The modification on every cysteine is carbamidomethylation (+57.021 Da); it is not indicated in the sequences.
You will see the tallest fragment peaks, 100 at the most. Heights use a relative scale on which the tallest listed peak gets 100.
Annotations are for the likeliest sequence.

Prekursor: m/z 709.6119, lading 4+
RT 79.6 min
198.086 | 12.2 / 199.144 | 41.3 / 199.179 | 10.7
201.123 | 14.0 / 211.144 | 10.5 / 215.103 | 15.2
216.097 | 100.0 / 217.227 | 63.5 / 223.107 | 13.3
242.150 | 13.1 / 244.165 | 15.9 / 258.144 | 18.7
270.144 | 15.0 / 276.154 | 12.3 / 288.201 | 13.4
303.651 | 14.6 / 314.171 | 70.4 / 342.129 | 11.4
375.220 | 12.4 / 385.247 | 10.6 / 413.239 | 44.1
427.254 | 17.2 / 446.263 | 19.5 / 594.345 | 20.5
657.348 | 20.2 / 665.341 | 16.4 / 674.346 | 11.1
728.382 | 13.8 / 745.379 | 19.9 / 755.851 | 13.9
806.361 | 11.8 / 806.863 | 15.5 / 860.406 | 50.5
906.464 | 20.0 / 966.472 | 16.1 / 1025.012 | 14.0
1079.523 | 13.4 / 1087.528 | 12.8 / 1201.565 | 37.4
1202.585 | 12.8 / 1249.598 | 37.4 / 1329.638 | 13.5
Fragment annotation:
* 199.144 = b2
* 242.150 = internal AAV
* 258.144 = y2-H2O
* 276.154 = y2
* 314.171 = b3
* 375.220 = y3
* 413.239 = b4
* 427.254 = internal VDVI
* 446.263 = y4
* 665.341 = y12++
* 745.379 = y7
* 860.406 = y8
* 966.472 = y18++
* 1087.528 = y10
* 1201.565 = y11
Putative peptide: VVDVIQSYSDSSIIKNNLDNNAAVEK
Estimated confidence: probable, 90%
Chemical formula: C121H199N33O45; Calculated mass: 2834.4298 Da; Precursor error: -4.0 ppm; Observed mass: 2834.418 Da; Order not shown by the fragments: I5-Y8, S9-I14, N17-L18, N20-A22, E25-K26

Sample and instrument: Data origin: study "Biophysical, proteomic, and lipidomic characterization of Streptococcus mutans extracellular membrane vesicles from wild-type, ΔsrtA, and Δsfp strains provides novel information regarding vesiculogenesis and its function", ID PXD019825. Sample from Streptococcus mutans serotype C. The proteins were cleaved with trypsin. Analysis was carried out on Q Exactive HF.